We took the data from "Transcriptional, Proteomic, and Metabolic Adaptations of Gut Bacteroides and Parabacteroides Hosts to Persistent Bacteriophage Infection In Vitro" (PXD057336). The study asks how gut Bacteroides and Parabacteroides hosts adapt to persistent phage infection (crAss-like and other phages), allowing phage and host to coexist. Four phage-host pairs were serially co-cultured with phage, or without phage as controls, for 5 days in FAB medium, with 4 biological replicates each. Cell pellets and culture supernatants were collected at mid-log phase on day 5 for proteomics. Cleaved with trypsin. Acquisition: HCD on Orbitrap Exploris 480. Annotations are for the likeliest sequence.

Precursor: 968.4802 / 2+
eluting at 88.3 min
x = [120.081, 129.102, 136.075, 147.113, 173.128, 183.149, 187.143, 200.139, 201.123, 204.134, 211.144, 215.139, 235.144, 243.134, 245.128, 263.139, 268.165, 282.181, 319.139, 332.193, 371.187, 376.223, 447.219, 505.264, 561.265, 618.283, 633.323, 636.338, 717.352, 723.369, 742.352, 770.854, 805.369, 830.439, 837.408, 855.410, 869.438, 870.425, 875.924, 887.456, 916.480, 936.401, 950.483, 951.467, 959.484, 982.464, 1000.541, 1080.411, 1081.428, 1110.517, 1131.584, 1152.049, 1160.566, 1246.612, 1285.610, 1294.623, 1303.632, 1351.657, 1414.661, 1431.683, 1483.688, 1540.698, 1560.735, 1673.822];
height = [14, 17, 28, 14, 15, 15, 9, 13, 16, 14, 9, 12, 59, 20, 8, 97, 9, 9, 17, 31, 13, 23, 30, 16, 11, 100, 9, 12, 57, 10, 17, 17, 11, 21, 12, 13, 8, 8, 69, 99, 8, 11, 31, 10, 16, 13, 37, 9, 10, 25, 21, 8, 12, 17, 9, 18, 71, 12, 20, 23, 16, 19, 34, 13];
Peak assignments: 147.113 is y1; 204.134 is y2; 332.193 is y4; 447.219 is y5; 561.265 is y6; 618.283 is y7; 717.352 is y8; 830.439 is y9; 887.456 is y10; 1000.541 is y11; 1131.584 is y12; 1246.612 is y13; 1303.632 is y14; 1431.683 is y15; 1560.735 is y16; 1673.822 is y17; 837.408 is y17^2; 263.139 is b2; 376.223 is b3; 505.264 is b4; 633.323 is b5; 805.369 is b7; 936.401 is b8; 129.102 is y1-H2O; 870.425 is y10-NH3; 1285.610 is y14-H2O; 1414.661 is y15-NH3; 245.128 is b2-H2O; 235.144 is a2; 959.484 is p-H2O^2; 215.139 is internal-IE-CO; 243.134 is internal-IE; 136.075 is imm Y
Best candidate: YVIEQGDMLGLVGNN(deam)GAGK, firm
Mods: deamidation on N15; Monoisotopic mass: 1934.9408 Da; Precursor mass error: +2.6 ppm; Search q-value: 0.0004; Measured neutral mass: 1934.946 Da; Residues the ladder does not order: Y1-V2, G16-A17